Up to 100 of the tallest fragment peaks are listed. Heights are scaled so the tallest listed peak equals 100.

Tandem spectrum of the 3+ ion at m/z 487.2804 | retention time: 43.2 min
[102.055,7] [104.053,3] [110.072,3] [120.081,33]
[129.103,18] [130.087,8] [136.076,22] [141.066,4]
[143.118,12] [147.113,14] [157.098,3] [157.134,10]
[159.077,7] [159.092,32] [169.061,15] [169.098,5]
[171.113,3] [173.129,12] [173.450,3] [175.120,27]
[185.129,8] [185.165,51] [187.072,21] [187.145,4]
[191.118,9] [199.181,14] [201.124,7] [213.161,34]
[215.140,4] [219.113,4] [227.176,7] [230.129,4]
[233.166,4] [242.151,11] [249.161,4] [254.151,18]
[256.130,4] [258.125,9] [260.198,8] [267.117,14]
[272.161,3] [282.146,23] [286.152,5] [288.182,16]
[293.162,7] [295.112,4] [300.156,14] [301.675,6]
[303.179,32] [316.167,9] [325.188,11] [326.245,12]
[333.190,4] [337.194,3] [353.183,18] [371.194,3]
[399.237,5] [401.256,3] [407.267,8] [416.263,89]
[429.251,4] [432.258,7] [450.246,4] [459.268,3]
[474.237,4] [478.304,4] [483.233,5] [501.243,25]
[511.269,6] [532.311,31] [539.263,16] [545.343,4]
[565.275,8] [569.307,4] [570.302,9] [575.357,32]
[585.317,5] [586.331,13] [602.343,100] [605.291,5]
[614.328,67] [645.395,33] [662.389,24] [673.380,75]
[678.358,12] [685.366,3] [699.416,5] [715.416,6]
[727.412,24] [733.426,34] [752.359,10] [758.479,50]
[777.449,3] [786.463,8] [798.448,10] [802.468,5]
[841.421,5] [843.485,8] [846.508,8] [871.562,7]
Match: NRETLLASPAFLK, probability 0.99
Mods: none; Molecular formula: C66H110N18O19; Calculated monoisotopic mass: 1458.8195 Da; Intensity explained: 28%; Bonds covered: 9 of 12
Annotation: 102.055 (imm(E)) | 120.081 (imm(F)) | 129.103 (y(1)-H2O) | 130.087 (y(1)-NH3) | 147.113 (y(1)) | 254.151 (internal LAS-H2O) | 256.130 (internal ASP) | 260.198 (y(2)) | 272.161 (internal LAS) | 288.182 (y(5)^2) | 316.167 (internal PAF) | 407.267 (y(3)) | 429.251 (internal PAFL) | 478.304 (y(4)) | 483.233 (b(4)-H2O) | 501.243 (b(4)) | 575.357 (y(5)) | 586.331 (a(5)) | 614.328 (b(5)) | 662.389 (y(6)) | 699.416 (a(6)) | 715.416 (y(7)-H2O) | 727.412 (b(6)) | 733.426 (y(7)) | 798.448 (b(7)) | 846.508 (y(8))
Apparently also in the isolation window: EGLAWLQR (2+), giving 175.120 (y(1)) | 187.072 (b(2)) | 300.156 (b(3)) | 303.179 (y(2)) | 371.194 (b(4)) | 416.263 (y(3)) | 602.343 (y(4)) | 673.380 (y(5)) | 786.463 (y(6)) | 843.485 (y(7))

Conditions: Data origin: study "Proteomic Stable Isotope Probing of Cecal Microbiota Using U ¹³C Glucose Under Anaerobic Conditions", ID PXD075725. Sample details: organism: mouse cecal microbiota; treatment: 100% U-13C glucose labelling; medium: deoxygenated M9 medium with 0.3 g/L sodium thioglycolate; setting: anaerobic incubation. Peptides were generated by digestion with trypsin. Acquired on Orbitrap Fusion Lumos with HCD.